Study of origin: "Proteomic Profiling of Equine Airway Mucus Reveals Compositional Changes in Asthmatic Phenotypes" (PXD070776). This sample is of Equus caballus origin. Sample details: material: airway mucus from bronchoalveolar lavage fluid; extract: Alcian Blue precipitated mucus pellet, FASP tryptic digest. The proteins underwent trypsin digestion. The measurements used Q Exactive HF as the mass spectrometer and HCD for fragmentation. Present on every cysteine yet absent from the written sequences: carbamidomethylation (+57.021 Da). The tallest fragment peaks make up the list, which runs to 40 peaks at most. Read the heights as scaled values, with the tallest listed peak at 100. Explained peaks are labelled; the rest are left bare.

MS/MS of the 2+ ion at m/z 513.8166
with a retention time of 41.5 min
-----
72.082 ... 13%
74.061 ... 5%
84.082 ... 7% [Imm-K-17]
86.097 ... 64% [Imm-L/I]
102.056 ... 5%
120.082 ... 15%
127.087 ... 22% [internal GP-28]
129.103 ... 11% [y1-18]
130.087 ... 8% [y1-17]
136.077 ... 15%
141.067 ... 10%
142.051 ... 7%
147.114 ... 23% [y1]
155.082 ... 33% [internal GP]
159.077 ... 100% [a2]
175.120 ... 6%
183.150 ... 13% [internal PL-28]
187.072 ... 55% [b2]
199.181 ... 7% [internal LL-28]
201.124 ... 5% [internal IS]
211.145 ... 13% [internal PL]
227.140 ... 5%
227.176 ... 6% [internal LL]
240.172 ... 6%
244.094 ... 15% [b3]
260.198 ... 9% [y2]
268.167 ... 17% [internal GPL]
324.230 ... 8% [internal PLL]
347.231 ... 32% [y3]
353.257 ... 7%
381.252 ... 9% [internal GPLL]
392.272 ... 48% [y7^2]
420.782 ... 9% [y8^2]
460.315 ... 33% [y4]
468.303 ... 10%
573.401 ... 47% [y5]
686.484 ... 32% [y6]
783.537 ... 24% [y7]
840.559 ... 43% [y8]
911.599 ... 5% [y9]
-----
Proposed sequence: N[+0.9840]AGPLLISLK, firm, 99%
Error: +6.4 ppm
Bond coverage: 9 of 9
Source protein: Coronin (CORO1A, F6Q6X3)
Protein positions: 349-358
Protein's organism: Equus caballus